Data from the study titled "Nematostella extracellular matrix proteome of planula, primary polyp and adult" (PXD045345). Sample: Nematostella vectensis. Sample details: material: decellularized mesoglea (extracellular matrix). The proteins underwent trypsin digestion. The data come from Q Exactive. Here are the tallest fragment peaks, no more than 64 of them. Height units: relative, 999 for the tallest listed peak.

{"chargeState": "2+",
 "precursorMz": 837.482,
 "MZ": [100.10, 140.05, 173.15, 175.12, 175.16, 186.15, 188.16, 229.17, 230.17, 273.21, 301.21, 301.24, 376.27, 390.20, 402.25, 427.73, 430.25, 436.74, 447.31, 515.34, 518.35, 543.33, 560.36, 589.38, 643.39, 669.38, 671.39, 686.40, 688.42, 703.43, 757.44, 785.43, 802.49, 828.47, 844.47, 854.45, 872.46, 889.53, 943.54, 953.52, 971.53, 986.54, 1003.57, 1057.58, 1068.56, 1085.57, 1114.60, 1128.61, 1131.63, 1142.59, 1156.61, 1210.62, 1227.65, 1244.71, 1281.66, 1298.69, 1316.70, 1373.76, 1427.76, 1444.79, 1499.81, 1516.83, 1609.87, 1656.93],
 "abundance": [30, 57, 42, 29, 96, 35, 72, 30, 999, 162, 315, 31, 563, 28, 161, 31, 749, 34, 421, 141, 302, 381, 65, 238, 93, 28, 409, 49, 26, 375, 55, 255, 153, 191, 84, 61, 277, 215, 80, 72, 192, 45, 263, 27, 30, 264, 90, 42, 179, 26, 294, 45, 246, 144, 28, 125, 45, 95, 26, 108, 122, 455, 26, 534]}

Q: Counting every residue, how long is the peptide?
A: 12 amino acid residues.

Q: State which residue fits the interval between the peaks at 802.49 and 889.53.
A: Spacing 87.04 -> serine (S), residue mass 87.03.

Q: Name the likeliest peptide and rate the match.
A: (tmt)-AELQNSVNAAAK(tmt)
Assignment confidence: firm
Could also be: -

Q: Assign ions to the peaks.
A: 376.27 y1; 447.31 y2; 518.35 y3; 589.38 y4; 703.43 y5; 802.49 y6; 889.53 y7; 1003.57 y8; 1131.63 y9; 1244.71 y10; 1373.76 y11; 301.21 b1; 430.25 b2; 543.33 b3; 671.39 b4; 785.43 b5; 872.46 b6; 971.53 b7; 1085.57 b8; 1156.61 b9; 1227.65 b10; 1298.69 b11; 686.40 y5-NH3; 986.54 y8-NH3; 1114.60 y9-NH3; 854.45 b6-H2O; 953.52 b7-H2O; 1068.56 b8-NH3; 1210.62 b10-NH3; 1281.66 b11-NH3; 273.21 a1; 402.25 a2; 515.34 a3; 643.39 a4; 757.44 a5; 844.47 a6; 943.54 a7; 1057.58 a8; 1128.61 a9; 828.47 p-H2O²⁺; 230.17 tag ion